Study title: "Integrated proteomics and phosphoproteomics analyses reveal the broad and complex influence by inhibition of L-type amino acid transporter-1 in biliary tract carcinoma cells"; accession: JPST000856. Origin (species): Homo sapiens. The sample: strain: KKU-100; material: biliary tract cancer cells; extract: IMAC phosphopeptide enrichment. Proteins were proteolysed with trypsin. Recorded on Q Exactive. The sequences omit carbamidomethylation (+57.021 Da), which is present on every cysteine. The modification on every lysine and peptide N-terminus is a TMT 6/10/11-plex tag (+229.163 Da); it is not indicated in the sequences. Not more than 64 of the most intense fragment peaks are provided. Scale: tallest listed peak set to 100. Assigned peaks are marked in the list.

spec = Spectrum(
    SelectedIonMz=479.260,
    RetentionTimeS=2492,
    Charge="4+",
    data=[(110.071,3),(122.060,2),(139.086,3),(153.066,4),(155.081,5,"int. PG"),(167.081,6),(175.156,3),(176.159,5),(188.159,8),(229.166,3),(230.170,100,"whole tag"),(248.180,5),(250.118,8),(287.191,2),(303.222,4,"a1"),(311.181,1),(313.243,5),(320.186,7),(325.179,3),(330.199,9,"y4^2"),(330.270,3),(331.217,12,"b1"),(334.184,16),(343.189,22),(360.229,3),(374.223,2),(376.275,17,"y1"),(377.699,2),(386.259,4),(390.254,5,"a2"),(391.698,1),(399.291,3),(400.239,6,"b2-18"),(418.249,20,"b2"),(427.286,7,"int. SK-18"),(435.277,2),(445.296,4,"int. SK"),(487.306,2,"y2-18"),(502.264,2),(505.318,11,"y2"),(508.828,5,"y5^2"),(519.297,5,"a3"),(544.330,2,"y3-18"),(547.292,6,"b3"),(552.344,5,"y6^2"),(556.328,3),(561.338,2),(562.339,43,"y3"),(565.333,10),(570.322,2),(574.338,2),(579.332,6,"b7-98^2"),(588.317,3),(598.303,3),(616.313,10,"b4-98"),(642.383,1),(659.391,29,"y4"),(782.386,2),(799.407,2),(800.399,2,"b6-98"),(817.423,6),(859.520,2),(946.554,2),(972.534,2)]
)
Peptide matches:
1. TSES(ph)PSKPGEK (0.98)
Explained intensity: 65%; Bonds covered: 9 of 10; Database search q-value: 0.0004; Organism: Homo sapiens; Residues whose order the peaks leave open: S4-P5